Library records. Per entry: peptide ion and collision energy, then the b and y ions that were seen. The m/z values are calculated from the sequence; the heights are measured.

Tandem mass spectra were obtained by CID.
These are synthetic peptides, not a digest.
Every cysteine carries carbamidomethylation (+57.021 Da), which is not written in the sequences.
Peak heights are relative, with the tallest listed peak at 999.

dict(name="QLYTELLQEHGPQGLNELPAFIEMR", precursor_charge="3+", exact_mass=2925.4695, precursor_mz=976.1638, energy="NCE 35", msms=[(306.159, 20, "y_2"), (405.213, 20, "b_3"), (432.226, 30, "y_7++"), (435.202, 40, "y_3"), (488.768, 20, "y_8++"), (548.286, 40, "y_4"), (635.304, 20, "b_5"), (695.354, 50, "y_5"), (705.357, 10, "b_12++"), (748.388, 20, "b_6"), (766.392, 40, "y_6"), (769.386, 40, "b_13++"), (797.897, 50, "b_14++"), (807.919, 40, "y_14++"), (836.430, 120, "y_15++"), (854.439, 100, "b_15++"), (861.472, 40, "b_7"), (863.444, 999, "y_7"), (904.959, 140, "y_16++"), (911.460, 40, "b_16++"), (989.530, 10, "b_8"), (1032.523, 360, "b_18++"), (1033.510, 270, "y_18++"), (1081.050, 10, "b_19++"), (1090.052, 200, "y_19++"), (1105.571, 100, "y_9"), (1116.568, 30, "b_20++"), (1118.573, 20, "b_9"), (1146.594, 170, "y_20++"), (1190.103, 20, "b_21++"), (1211.115, 90, "y_21++"), (1219.614, 210, "y_10"), (1246.645, 40, "b_22++"), (1255.632, 30, "b_10"), (1261.639, 170, "y_22++"), (1312.653, 20, "b_11"), (1332.698, 30, "y_11"), (1343.171, 360, "y_23++"), (1376.686, 20, "b_24++"), (1389.719, 80, "y_12"), (1399.713, 10, "y_24++"), (1537.765, 20, "b_13"), (1671.852, 10, "y_15"), (1707.870, 10, "b_15")])

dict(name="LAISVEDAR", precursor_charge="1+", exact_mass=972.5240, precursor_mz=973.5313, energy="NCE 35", msms=[(298.213, 112, "b_3"), (361.183, 999, "y_3"), (385.245, 235, "b_4"), (484.313, 714, "b_5"), (490.226, 143, "y_4"), (589.294, 275, "y_5"), (613.356, 153, "b_6"), (676.326, 775, "y_6"), (728.383, 255, "b_7"), (789.410, 918, "y_7"), (799.420, 438, "b_8"), (860.447, 275, "y_8")])

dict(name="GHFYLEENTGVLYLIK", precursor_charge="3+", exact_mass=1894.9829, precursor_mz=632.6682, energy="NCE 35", msms=[(195.088, 55, "b_2"), (260.197, 68, "y_2"), (342.156, 41, "b_3"), (373.281, 96, "y_3"), (374.177, 110, "b_6++"), (403.263, 27, "y_7++"), (438.698, 110, "b_7++"), (453.787, 68, "y_8++"), (495.719, 137, "b_8++"), (505.219, 41, "b_4"), (510.808, 82, "y_9++"), (536.344, 370, "y_4"), (546.243, 999, "b_9++"), (574.754, 205, "b_10++"), (618.303, 137, "b_5"), (624.288, 260, "b_11++"), (649.428, 561, "y_5"), (680.830, 342, "b_12++"), (747.346, 301, "b_6"), (748.497, 315, "y_6"), (762.362, 178, "b_13++"), (805.518, 739, "y_7"), (818.904, 260, "b_14++"), (851.459, 27, "y_14++"), (875.446, 465, "b_15++"), (876.389, 274, "b_7"), (906.566, 137, "y_8"), (990.432, 178, "b_8"), (1020.609, 55, "y_9"), (1149.651, 27, "y_10")])

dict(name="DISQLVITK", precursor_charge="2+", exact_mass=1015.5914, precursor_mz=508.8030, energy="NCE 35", msms=[(229.118, 260, "b_2"), (248.160, 110, "y_2"), (316.150, 40, "b_3"), (361.245, 220, "y_3"), (394.747, 140, "y_7++"), (444.209, 40, "b_4"), (451.289, 10, "y_8++"), (460.313, 180, "y_4"), (557.293, 120, "b_5"), (573.397, 130, "y_5"), (656.361, 170, "b_6"), (701.456, 90, "y_6"), (769.445, 110, "b_7"), (788.488, 999, "y_7"), (870.493, 60, "b_8")])

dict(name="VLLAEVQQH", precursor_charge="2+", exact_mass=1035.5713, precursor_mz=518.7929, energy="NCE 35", msms=[(156.077, 10, "y_1"), (213.160, 480, "b_2"), (284.135, 80, "y_2"), (326.244, 280, "b_3"), (397.281, 190, "b_4"), (412.194, 130, "y_3"), (412.717, 889, "y_7++"), (469.259, 100, "y_8++"), (511.262, 310, "y_4"), (526.324, 60, "b_5"), (625.392, 190, "b_6"), (640.305, 549, "y_5"), (711.342, 769, "y_6"), (753.451, 70, "b_7"), (824.426, 999, "y_7"), (881.509, 30, "b_8"), (937.510, 20, "y_8")])

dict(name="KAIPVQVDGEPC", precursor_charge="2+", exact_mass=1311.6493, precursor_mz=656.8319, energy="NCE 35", msms=[(276.101, 649, "y_2"), (313.223, 240, "b_3"), (462.165, 10, "y_4"), (509.345, 120, "b_5"), (567.811, 50, "b_11++"), (577.192, 130, "y_5"), (637.403, 60, "b_6"), (676.261, 50, "y_6"), (736.472, 250, "b_7"), (804.319, 110, "y_7"), (851.499, 50, "b_8"), (908.520, 10, "b_9"), (1000.440, 609, "y_9"), (1037.563, 999, "b_10"), (1113.525, 20, "y_10"), (1134.615, 10, "b_11")])

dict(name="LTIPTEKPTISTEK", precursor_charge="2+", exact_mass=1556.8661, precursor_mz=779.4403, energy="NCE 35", msms=[(328.223, 10, "b_3"), (377.203, 20, "y_3"), (464.235, 40, "y_4"), (567.306, 30, "y_10++"), (577.319, 20, "y_5"), (615.832, 999, "y_11++"), (655.366, 30, "b_6"), (672.374, 250, "y_12++"), (678.367, 20, "y_6"), (706.388, 10, "b_13++"), (722.898, 50, "y_13++"), (903.515, 110, "y_8"), (1032.557, 40, "y_9"), (1094.646, 20, "b_10"), (1133.605, 40, "y_10"), (1230.658, 300, "y_11"), (1411.768, 20, "b_13")])

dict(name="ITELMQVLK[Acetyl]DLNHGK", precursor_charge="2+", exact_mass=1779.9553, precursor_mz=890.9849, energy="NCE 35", msms=[(341.193, 170, "y_3"), (344.182, 130, "b_3"), (427.230, 20, "y_7++"), (455.236, 230, "y_4"), (457.266, 130, "b_4"), (483.772, 30, "y_8++"), (533.306, 70, "y_9++"), (568.320, 450, "y_5"), (588.306, 130, "b_5"), (597.336, 50, "y_10++"), (607.328, 10, "b_10++"), (662.856, 220, "y_11++"), (683.347, 799, "y_6"), (716.365, 170, "b_6"), (719.398, 180, "y_12++"), (720.892, 80, "b_12++"), (783.919, 200, "y_13++"), (789.421, 40, "b_13++"), (815.433, 290, "b_7"), (817.932, 100, "b_14++"), (834.443, 200, "y_14++"), (853.453, 759, "y_7"), (928.517, 180, "b_8"), (966.537, 999, "y_8"), (1065.605, 559, "y_9"), (1098.623, 210, "b_9"), (1193.664, 410, "y_10"), (1213.650, 220, "b_10"), (1324.704, 330, "y_11"), (1326.734, 190, "b_11"), (1437.788, 40, "y_12"), (1440.777, 60, "b_12"), (1566.831, 30, "y_13"), (1577.836, 140, "b_13"), (1634.857, 20, "b_14")])

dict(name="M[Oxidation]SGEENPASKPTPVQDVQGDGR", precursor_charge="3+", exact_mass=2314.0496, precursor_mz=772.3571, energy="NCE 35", msms=[(232.140, 50, "y_2"), (235.075, 20, "b_2"), (404.189, 80, "y_4"), (421.139, 50, "b_4"), (437.704, 20, "y_8++"), (487.239, 10, "y_9++"), (532.247, 160, "y_5"), (535.765, 460, "y_10++"), (550.181, 90, "b_5"), (572.751, 20, "b_11++"), (623.274, 60, "b_12++"), (631.316, 120, "y_6"), (634.815, 150, "y_12++"), (664.224, 170, "b_6"), (671.801, 20, "b_13++"), (698.863, 180, "y_13++"), (721.335, 100, "b_14++"), (742.379, 150, "y_14++"), (746.343, 210, "y_7"), (761.277, 90, "b_7"), (777.897, 10, "y_15++"), (785.364, 40, "b_15++"), (826.424, 999, "y_16++"), (832.314, 70, "b_8"), (842.878, 80, "b_16++"), (874.401, 280, "y_8"), (883.445, 450, "y_17++"), (892.412, 70, "b_17++"), (919.346, 60, "b_9"), (947.966, 330, "y_18++"), (956.441, 70, "b_18++"), (973.470, 30, "y_9"), (984.952, 10, "b_19++"), (1012.488, 100, "y_19++"), (1040.998, 380, "y_20++"), (1042.465, 180, "b_20++"), (1047.441, 70, "b_10"), (1070.522, 220, "y_10"), (1084.514, 90, "y_21++"), (1171.570, 20, "y_11"), (1245.542, 140, "b_12"), (1268.623, 80, "y_12")])

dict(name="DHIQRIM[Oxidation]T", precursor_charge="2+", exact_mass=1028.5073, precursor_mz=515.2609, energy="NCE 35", msms=[(253.093, 833, "b_2"), (267.101, 119, "y_2"), (366.177, 500, "b_3"), (380.185, 71, "y_3"), (382.214, 95, "b_6++"), (455.732, 999, "b_7++"), (457.747, 595, "y_7++"), (494.236, 143, "b_4"), (536.286, 238, "y_4"), (650.337, 119, "b_5"), (664.345, 785, "y_5"), (763.421, 238, "b_6"), (777.429, 833, "y_6")])

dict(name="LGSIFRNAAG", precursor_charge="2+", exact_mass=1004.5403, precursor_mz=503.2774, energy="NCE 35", msms=[(147.076, 20, "y_2"), (171.113, 50, "b_2"), (218.114, 20, "y_3"), (258.145, 70, "b_3"), (318.167, 20, "y_6++"), (332.156, 20, "y_4"), (371.229, 130, "b_4"), (374.709, 50, "y_7++"), (394.724, 50, "b_7++"), (418.225, 120, "y_8++"), (430.243, 260, "b_8++"), (446.735, 80, "y_9++"), (465.761, 999, "b_9++"), (488.258, 250, "y_5"), (518.297, 30, "b_5"), (635.326, 490, "y_6"), (674.398, 100, "b_6"), (748.410, 90, "y_7"), (788.441, 40, "b_7"), (835.442, 120, "y_8"), (859.478, 240, "b_8"), (892.464, 50, "y_9")])

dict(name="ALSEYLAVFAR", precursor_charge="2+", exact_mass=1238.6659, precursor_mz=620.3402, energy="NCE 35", msms=[(175.119, 10, "y_1"), (185.128, 40, "b_2"), (246.156, 180, "y_2"), (272.160, 40, "b_3"), (393.224, 999, "y_3"), (401.203, 80, "b_4"), (484.764, 10, "y_8++"), (492.293, 619, "y_4"), (528.280, 200, "y_9++"), (563.330, 799, "y_5"), (564.266, 480, "b_5"), (584.822, 30, "y_10++"), (676.414, 519, "y_6"), (677.350, 549, "b_6"), (748.388, 410, "b_7"), (839.477, 420, "y_7"), (847.456, 599, "b_8"), (968.520, 120, "y_8"), (994.524, 210, "b_9"), (1055.552, 529, "y_9"), (1065.562, 140, "b_10")])

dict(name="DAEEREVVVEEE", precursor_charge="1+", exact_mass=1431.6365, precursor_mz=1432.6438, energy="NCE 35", msms=[(601.258, 20, "b_5"), (730.300, 20, "b_6"), (829.369, 20, "b_7"), (928.437, 20, "b_8"), (988.495, 220, "y_8"), (1027.505, 40, "b_9"), (1117.537, 440, "y_9"), (1156.548, 230, "b_10"), (1246.580, 30, "y_10"), (1285.591, 170, "b_11"), (1317.617, 999, "y_11")])

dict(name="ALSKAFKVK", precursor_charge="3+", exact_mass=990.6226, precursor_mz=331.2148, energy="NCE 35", msms=[(185.128, 90, "b_2"), (404.258, 999, "y_7++"), (460.800, 140, "y_8++"), (592.382, 30, "y_5")])